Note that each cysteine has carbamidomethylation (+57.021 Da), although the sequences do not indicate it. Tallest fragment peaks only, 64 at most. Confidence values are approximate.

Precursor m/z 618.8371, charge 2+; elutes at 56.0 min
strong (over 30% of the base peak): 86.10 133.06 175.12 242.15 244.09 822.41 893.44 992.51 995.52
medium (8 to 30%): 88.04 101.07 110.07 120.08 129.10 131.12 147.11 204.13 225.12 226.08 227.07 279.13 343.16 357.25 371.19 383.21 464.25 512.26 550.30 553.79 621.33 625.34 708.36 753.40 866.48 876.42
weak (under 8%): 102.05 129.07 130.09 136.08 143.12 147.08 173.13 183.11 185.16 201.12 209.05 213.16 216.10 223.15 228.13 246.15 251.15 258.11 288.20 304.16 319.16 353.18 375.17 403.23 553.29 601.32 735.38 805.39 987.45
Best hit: LQELQLEHAR
Certainty: 0.99
Modifications: none; Intensity explained: 36%; Cleavages seen: 8 of 9; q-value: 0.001; Taxon: Mus musculus; Stretches of unproven order: L1-Q2
Ion assignments:
175.12 y1
246.15 y2
383.21 y3
512.26 y4
625.34 y5
753.40 y6
866.48 y7
995.52 y8
242.15 b2
371.19 b3
553.29 y9-H2O(2+)
553.79 y9-NH3(2+)
225.12 b2-NH3
353.18 b3-H2O
86.10 imm(L/I)
101.07 imm(Q)
102.05 imm(E)
110.07 imm(H)

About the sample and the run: Source species: Mus musculus. Experimental condition: genotype: wild type. Enzyme used for proteolysis: trypsin. Acquisition: HCD on Q Exactive Plus.